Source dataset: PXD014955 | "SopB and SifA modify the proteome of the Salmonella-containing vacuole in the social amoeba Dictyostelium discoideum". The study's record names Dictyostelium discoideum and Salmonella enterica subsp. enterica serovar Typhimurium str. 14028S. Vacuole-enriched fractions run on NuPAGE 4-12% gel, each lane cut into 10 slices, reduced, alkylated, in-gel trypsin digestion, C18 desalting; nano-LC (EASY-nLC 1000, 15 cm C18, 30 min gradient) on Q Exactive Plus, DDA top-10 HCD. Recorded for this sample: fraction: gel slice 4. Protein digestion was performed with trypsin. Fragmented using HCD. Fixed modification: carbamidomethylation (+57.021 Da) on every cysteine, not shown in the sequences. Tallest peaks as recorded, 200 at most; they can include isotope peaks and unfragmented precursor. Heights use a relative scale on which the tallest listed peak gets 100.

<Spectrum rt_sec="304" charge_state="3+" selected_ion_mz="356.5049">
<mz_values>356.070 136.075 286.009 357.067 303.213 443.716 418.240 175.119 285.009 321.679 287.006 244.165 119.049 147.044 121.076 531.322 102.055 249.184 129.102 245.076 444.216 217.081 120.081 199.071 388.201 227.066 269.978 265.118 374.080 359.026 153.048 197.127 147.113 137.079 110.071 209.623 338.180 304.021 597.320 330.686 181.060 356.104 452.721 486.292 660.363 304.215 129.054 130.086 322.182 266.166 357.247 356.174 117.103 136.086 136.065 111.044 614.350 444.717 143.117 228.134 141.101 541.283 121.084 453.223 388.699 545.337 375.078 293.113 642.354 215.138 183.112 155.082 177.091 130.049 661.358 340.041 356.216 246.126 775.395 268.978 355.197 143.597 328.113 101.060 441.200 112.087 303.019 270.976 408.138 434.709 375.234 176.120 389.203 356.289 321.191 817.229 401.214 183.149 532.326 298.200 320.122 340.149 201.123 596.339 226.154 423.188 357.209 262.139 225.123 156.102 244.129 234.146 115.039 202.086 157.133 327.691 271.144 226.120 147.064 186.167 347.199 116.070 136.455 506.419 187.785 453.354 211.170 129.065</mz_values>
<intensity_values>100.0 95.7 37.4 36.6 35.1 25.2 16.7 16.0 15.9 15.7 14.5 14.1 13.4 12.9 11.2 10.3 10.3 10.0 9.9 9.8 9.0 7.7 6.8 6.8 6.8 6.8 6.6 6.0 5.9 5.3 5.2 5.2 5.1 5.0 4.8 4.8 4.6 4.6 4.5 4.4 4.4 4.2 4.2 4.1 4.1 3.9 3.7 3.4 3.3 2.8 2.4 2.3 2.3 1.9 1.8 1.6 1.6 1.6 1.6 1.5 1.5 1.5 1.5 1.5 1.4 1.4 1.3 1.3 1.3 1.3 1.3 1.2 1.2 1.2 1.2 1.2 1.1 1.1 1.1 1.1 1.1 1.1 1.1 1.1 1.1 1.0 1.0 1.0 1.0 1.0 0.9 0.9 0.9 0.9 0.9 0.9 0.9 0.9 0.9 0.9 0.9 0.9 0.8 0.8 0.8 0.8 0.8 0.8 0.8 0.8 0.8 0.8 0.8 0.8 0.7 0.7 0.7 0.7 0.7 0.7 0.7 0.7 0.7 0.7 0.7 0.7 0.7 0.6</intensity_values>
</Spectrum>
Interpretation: YEDEIN[Deamidated]KR
Confidence in the match: 0.99
Chemical formula: C45H70N12O18
Calculated mass: 1066.4931 Da
Precursor mass error: -0.2 ppm
Matched intensity: 42%
Bond coverage: 7 of 7
Residues the ladder does not order: none
Assignments: immonium Y 136.08; y2 303.21; y7-H2O 2+ 443.72; y3 418.24; y1 175.12; y5-H2O 2+ 321.68; y4 531.32; immonium E 102.06; int ED 245.08; y7-H2O 2+ 13C 444.22; int ED-CO 217.08; y6 2+ 388.20; int ED-H2O 227.07; a2 265.12; immonium Y 13C 137.08; y3 2+ 209.62; y5 2+ 330.69; y7 2+ 452.72; y5 660.36; y2 13C 304.22; y5-H2O 2+ 13C 322.18; y4 2+ 266.17; y7-H2O 2+ 13C2 444.72; y7 2+ 13C 453.22; y6 2+ 13C 388.70; b2 293.11; y5-H2O 642.35; y6 775.40; y2-NH3 2+ 143.60; immonium R-NH3 112.09; b3 408.14; y6 2+ 13C2 389.20; y3-NH3 401.21; y4 13C 532.33; int N[Deamidated]K 244.13